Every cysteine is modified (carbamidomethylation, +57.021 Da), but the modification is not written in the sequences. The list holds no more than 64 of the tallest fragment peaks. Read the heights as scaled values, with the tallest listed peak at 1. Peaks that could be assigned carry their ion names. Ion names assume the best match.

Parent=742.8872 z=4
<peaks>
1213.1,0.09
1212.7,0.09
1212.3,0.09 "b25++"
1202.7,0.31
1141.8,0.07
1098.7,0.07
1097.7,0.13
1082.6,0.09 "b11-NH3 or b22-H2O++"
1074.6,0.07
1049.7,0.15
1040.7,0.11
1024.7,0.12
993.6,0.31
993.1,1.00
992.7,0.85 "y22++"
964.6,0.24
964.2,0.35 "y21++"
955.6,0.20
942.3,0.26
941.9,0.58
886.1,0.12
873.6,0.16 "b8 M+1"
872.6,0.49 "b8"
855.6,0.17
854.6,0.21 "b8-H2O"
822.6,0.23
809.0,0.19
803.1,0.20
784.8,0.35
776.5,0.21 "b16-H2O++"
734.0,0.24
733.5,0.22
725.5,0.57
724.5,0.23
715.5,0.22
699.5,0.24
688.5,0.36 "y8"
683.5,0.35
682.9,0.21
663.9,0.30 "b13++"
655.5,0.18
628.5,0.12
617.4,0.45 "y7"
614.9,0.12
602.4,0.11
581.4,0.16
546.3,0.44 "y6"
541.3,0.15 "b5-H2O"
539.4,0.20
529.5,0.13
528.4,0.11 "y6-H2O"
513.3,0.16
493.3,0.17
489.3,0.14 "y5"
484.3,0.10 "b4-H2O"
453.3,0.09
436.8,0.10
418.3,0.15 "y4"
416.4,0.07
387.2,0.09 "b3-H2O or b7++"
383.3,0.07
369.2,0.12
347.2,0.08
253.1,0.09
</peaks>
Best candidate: EQFPGVDVIGGNIATAEAALDLVAAGADGVK
Estimated confidence: 0.90
Precursor error: +0.3 ppm
Backbone bonds with an ion: 9 of 30
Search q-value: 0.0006
From protein: Inosine-5'-monophosphate dehydrogenase (guaB, A0A1E7YKA4)
Protein's organism: Acidithiobacillus caldus
Measured neutral mass: 2967.520 Da

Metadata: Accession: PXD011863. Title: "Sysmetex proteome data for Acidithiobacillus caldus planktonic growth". Sample from Acidithiobacillus caldus. Enzyme: trypsin. Instrument: LTQ Orbitrap Elite. Fragment masses are of low resolution, good to about 0.5 m/z.